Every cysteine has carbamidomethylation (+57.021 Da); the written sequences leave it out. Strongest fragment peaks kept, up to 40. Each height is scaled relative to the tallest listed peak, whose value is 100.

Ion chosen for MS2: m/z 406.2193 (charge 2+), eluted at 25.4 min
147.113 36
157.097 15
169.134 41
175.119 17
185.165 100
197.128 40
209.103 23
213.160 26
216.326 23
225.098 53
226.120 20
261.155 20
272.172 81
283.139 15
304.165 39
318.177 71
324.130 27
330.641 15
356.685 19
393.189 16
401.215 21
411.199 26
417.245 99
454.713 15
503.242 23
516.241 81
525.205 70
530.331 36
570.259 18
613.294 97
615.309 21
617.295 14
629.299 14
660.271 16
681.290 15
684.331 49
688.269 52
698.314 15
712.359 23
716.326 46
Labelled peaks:
516.24,y4
169.13,a2
197.13,b2
304.17,y2
712.36,y6
615.31,y5
356.69,y6 2+
175.12,y1
Suggested sequence: VPVPDER
Estimated probability: 99%
Not ruled out: n/a
Modified residues: none
Elemental formula: C35H58N10O12
Mass error: +0.6 ppm
Share of listed intensity explained: 19%
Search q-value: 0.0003
From protein: Obg-like ATPase 1 (OLA1, Q2HJ33)
Neutral mass: 810.424 Da
Residues the ladder does not order: P4-D5

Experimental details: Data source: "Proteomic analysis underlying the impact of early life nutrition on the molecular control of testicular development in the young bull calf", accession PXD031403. Species of origin: Bos taurus. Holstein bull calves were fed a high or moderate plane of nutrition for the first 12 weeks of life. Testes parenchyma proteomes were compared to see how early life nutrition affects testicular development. Proteolysis: trypsin. Fragmentation by HCD; spectra measured on Q Exactive.